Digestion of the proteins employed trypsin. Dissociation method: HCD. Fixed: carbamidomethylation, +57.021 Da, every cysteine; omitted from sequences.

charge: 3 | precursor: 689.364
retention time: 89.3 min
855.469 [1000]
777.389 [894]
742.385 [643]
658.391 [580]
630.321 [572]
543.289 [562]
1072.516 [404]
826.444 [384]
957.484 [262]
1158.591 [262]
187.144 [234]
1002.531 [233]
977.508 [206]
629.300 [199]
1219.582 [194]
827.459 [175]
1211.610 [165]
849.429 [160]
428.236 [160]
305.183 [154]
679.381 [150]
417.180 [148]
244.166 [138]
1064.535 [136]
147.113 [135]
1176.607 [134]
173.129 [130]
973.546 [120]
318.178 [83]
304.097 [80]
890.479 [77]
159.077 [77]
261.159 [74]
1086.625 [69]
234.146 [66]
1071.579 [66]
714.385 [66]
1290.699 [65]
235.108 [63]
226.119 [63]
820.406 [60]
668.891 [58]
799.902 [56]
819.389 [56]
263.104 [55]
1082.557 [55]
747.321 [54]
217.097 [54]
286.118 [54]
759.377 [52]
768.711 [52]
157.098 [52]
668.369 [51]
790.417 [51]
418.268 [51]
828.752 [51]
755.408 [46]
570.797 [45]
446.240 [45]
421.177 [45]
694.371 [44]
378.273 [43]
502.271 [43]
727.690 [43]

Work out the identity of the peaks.
147.11 y1 +K, 261.16 y2 +N, 318.18 y3 +G, 446.24 y4 +Q, 543.29 y5 +P, 630.32 y6 +S, 777.39 y7 +F, 890.48 y8 +L, 977.51 y9 +S, 1064.54 y10 +S, 1211.61 y11 +F, 629.30 b5, 742.39 b6 +I, 855.47 b7 +I, 428.24 b7++, 1002.53 b8 +F, 1176.61 b10 +SS, 759.38 y7-H2O, 1158.59 b10-H2O, 714.39 a6, 217.10 FS-H2O internal, 226.12 PQ internal, 235.11 FS internal

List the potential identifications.
(carb)-DSVRQIIFSSLFSPQGNK, 99%

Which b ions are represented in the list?
b5, b6, b7, b8 and b10.

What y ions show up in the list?
y1, y2, y3, y4, y5, y6, y7, y8, y9, y10 and y11.